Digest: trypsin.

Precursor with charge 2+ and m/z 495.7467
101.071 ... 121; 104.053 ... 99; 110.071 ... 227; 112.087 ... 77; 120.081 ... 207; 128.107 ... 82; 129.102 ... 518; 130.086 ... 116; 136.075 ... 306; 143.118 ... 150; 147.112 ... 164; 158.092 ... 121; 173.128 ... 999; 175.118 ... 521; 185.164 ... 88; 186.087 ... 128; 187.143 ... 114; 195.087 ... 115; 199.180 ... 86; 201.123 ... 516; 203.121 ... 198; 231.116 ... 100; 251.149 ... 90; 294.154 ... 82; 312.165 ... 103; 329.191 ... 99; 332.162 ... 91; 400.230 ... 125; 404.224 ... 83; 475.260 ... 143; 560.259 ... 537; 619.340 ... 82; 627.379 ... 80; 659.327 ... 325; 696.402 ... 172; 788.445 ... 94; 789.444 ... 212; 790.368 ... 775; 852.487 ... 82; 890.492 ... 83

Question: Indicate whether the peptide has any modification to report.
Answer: Yep: carbamidomethylation on C5.

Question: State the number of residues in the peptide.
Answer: 9 residues.

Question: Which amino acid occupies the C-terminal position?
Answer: Arginine, written R.

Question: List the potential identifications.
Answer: TVMVC(cam)APGR
Assignment confidence: firm, 99%
Competing matches: none close

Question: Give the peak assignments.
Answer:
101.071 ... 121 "?"; 104.053 ... 99 "Imm-M"; 110.071 ... 227 "?"; 112.087 ... 77 "Imm-R-NH3"; 120.081 ... 207 "?"; 128.107 ... 82 "?"; 129.102 ... 518 "?"; 130.086 ... 116 "?"; 136.075 ... 306 "?"; 143.118 ... 150 "?"; 147.112 ... 164 "?"; 158.092 ... 121 "y1-NH3"; 173.128 ... 999 "a2"; 175.118 ... 521 "y1"; 185.164 ... 88 "?"; 186.087 ... 128 "?"; 187.143 ... 114 "?"; 195.087 ... 115 "?"; 199.180 ... 86 "?"; 201.123 ... 516 "b2"; 203.121 ... 198 "int. VM-CO"; 231.116 ... 100 "int. VM"; 251.149 ... 90 "?"; 294.154 ... 82 "?"; 312.165 ... 103 "y3-NH3"; 329.191 ... 99 "y3"; 332.162 ... 91 "b3"; 400.230 ... 125 "y4"; 404.224 ... 83 "?"; 475.260 ... 143 "?"; 560.259 ... 537 "y5"; 619.340 ... 82 "?"; 627.379 ... 80 "?"; 659.327 ... 325 "y6"; 696.402 ... 172 "?"; 788.445 ... 94 "?"; 789.444 ... 212 "?"; 790.368 ... 775 "y7"; 852.487 ... 82 "?"; 890.492 ... 83 "?"

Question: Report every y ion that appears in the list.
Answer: y1, y3, y4, y5, y6 and y7.

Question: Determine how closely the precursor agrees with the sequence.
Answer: Theoretical m/z 495.7466; mass error +0.2 ppm.

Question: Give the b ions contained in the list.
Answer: b2 and b3.

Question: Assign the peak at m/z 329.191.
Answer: Ion: y3. m/z: 329.191. Corresponds to the last 3 residues (PGR), charge 1+.